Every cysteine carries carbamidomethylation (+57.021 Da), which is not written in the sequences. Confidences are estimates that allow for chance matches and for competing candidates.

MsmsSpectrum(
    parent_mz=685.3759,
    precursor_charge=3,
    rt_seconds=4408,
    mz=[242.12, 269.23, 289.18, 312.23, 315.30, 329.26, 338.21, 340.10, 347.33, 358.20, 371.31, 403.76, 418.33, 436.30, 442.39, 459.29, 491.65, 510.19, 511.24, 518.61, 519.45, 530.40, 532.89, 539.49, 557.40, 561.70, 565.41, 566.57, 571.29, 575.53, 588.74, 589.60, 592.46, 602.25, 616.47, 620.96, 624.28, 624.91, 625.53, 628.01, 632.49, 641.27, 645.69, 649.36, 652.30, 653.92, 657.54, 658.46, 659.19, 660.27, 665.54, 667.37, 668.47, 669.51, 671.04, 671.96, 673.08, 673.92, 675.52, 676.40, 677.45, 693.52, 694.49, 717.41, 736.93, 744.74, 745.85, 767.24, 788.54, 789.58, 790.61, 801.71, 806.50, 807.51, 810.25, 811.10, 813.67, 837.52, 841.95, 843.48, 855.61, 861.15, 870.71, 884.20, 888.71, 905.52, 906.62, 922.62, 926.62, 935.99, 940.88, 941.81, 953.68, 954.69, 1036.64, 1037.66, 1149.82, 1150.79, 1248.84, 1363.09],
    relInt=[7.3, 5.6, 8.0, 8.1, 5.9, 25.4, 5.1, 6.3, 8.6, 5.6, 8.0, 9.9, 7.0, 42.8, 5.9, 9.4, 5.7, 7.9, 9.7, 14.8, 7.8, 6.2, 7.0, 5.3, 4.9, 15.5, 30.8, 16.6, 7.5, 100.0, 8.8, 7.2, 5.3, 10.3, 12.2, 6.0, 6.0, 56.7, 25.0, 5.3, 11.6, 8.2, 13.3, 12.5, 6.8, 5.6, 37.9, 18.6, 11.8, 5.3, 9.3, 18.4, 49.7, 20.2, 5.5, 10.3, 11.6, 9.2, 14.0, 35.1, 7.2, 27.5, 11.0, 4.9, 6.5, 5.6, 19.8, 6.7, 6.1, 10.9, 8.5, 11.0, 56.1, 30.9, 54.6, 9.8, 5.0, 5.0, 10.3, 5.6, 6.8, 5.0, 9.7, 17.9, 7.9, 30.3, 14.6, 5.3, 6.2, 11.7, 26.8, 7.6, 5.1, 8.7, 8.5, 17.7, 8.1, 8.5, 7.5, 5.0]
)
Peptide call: ALSTVHEALNIVLQEFNR (prob. 0.90)
Modifications: none; Matched intensity: 48%; Bonds covered: 12 of 17; Protein: Uncharacterized protein (Tb05.6E7.850, Q57U79); Position in protein: 246-263; Residues whose order the peaks leave open: A1-L2, S3-T4, V5-E7, A8-L9
Fragment annotation:
m/z 289.18: y2
m/z 347.33: y5(2+)
m/z 403.76: y6(2+)
m/z 418.33: y3-H2O
m/z 436.30: y3
m/z 561.70: y14(3+)
m/z 565.41: y4
m/z 575.53: b11(2+)
m/z 624.91: b12(2+)
m/z 659.19: y11(2+)
m/z 676.40: y5-NH3
m/z 677.45: y5-NH3 isotope
m/z 693.52: y5
m/z 694.49: y5 isotope
m/z 745.85: b14(2+)
m/z 788.54: y6-H2O
m/z 806.50: y6
m/z 807.51: y6 isotope
m/z 810.25: b15(2+)
m/z 841.95: y14(2+)
m/z 905.52: y7
m/z 906.62: y7 isotope
m/z 922.62: b9
m/z 935.99: y16(2+)
m/z 940.88: b17(2+)
m/z 1036.64: b10
m/z 1149.82: b11
m/z 1248.84: b12

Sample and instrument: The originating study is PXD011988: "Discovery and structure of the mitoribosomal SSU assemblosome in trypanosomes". Source organism: Trypanosoma brucei brucei TREU927. Recorded for this sample: strain: TREU927; material: affinity-purified mitoribosomal small subunit assembly intermediate. Protease for the digest: trypsin. Measurements were performed with LTQ Orbitrap Elite as the instrument. Low-resolution MS/MS; allow 0.5 m/z on fragment masses.